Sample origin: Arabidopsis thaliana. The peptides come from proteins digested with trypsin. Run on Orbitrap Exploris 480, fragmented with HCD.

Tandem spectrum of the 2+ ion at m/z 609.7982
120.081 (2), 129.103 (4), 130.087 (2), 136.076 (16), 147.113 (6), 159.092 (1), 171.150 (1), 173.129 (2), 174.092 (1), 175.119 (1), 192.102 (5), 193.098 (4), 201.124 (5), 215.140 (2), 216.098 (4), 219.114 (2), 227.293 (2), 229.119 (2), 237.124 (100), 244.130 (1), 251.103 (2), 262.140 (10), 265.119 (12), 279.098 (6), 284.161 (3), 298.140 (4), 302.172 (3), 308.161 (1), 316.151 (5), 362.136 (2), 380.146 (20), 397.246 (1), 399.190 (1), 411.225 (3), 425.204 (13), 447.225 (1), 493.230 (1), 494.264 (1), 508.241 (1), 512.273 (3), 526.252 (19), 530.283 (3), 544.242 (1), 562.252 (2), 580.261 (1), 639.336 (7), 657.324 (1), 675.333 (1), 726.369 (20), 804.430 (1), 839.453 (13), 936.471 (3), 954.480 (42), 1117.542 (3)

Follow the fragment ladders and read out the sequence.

Precursor: m/z 609.7982; charge: 2+; neutral mass: 1217.582 Da.

We read the y series from the C-terminus, starting from water plus a proton (19.018):
y1 147.113: +128.095 = K
y2 262.140: +115.027 = D
y3 425.204: +163.064 = Y
y4 526.252: +101.048 = T
y5 639.336: +113.084 = L/I
y6 726.369: +87.033 = S
y7 839.453: +113.084 = L/I
y8 954.480: +115.027 = D
y9 1117.542: +163.062 = Y
From the last y ion to the whole peptide (MH+): 101.05 = T

b-ion series, N-terminus onward, starting at 1.007 (a proton):
b2 265.119: +264.112 = possibly T + Y
b3 380.146: +115.027 = D
b4 493.230: +113.084 = L/I
b5 580.261: +87.031 = S

The peptide that matches is TYDLSITYDK, with a calculated mass of 1217.582 Da. Caveat: nothing in these steps tells L from I.

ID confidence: 99%
Fragment ions:
- 129.103: y1-H2O
- 130.087: y1-NH3
- 136.076: immonium Y
- 147.113: y1
- 173.129: internal-LS-CO
- 201.124: internal-LS
- 215.140: internal-IT
- 229.119: internal-DL
- 237.124: a2
- 244.130: y2-H2O
- 251.103: internal-YD-CO
- 262.140: y2
- 265.119: b2
- 279.098: internal-YD
- 284.161: internal-SIT-H2O
- 298.140: internal-DLS-H2O
- 302.172: internal-SIT
- 316.151: internal-DLS
- 362.136: b3-H2O
- 380.146: b3
- 411.225: y7-H2O 2+
- 425.204: y3
- 493.230: b4
- 508.241: y4-H2O
- 526.252: y4
- 562.252: b5-H2O
- 580.261: b5
- 639.336: y5
- 675.333: b6-H2O
- 726.369: y6
- 839.453: y7
- 936.471: y8-H2O
- 954.480: y8
- 1117.542: y9